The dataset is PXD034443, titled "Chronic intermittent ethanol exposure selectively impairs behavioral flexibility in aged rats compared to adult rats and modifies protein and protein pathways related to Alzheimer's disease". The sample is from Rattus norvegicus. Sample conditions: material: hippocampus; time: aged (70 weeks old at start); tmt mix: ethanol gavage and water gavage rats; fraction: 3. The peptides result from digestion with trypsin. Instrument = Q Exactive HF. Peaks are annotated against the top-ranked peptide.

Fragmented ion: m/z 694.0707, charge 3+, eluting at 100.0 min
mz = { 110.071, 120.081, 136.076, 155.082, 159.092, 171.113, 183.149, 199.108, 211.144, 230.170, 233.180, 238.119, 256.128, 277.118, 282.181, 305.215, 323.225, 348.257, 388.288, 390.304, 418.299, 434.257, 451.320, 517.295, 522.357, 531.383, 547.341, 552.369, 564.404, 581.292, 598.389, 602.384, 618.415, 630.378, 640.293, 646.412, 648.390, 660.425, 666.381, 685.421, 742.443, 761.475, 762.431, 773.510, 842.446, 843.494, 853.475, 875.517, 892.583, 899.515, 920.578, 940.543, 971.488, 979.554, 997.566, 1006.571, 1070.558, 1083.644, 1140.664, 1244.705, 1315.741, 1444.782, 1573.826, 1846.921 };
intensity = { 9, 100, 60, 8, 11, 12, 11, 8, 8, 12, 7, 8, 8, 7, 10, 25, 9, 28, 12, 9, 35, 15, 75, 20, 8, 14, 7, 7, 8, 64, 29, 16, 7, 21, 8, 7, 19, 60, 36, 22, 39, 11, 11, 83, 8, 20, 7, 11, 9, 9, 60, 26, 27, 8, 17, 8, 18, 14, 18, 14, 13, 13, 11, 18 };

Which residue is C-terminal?
Residue: lysine (K).

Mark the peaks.
451.320 → y1+
598.389 → y2+
685.421 → y3+
742.443 → y4+
843.494 → y5+
940.543 → y6+
997.566 → y7+
418.299 → b1+
531.383 → b2+
660.425 → b3+
773.510 → b4+
920.578 → b5+
1083.644 → b6+
1140.664 → b7+
979.554 → y7-H2O+
390.304 → a1+
892.583 → a5+
155.082 → internal GP
171.113 → internal PT-CO
199.108 → internal PT
238.119 → internal GPT-H2O
256.128 → internal GPT
120.081 → imm(F)
136.076 → imm(Y)
305.215 → tag ion

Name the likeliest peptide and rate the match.
(tmtpro)-ILELFYGPTGSFK(tmtpro)
How sure: firm, 99%

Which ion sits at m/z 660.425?
The ion b3+ accounts for m/z 660.425: the first 3 residues (ILE), charge 1+.